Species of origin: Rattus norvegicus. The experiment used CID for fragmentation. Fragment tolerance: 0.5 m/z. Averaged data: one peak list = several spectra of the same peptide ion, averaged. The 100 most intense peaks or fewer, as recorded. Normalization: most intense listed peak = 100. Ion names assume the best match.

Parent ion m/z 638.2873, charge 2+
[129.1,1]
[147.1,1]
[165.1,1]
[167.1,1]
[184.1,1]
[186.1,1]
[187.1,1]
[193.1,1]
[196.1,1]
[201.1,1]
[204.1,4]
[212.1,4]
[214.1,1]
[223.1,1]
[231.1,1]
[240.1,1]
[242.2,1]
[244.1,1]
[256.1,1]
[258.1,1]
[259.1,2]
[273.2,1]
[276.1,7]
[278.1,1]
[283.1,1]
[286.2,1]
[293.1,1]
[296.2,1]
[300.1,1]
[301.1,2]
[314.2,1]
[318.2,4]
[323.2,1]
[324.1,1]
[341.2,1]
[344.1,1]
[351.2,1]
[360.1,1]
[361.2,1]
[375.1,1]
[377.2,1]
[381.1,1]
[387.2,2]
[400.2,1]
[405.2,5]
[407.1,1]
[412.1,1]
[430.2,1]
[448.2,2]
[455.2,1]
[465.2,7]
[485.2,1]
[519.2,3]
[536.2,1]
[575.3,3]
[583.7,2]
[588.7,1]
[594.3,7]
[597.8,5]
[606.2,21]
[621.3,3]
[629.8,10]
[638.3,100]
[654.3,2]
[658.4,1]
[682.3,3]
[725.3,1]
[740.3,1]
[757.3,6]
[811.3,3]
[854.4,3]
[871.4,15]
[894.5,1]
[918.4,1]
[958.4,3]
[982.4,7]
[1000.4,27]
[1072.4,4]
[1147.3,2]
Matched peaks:
m/z 147.1: y1
m/z 204.1: y2
m/z 318.2: y3
m/z 465.2: y4
m/z 594.3: y5
m/z 757.3: y6
m/z 871.4: y7
m/z 1000.4: y8
m/z 276.1: b2
m/z 405.2: b3
m/z 519.2: b4
m/z 682.3: b5
m/z 811.3: b6
m/z 958.4: b7
m/z 1072.4: b8
m/z 129.1: y1-H2O
m/z 186.1: y2-H2O
m/z 300.1: y3-H2O
m/z 301.1: y3-NH3
m/z 448.2: y4-NH3
m/z 740.3: y6-NH3
m/z 854.4: y7-NH3
m/z 982.4: y8-H2O
m/z 258.1: b2-H2O
m/z 259.1: b2-NH3
m/z 387.2: b3-H2O
m/z 654.3: a5
Peptide candidates:
- M(ox)KENYEFNGK - confident
Molecular formula: C55H82N14O19S | Intensity explained: 41% | Cleavages seen: 8 of 9 | Organism: Rattus norvegicus | Order taken from the database: M1-K2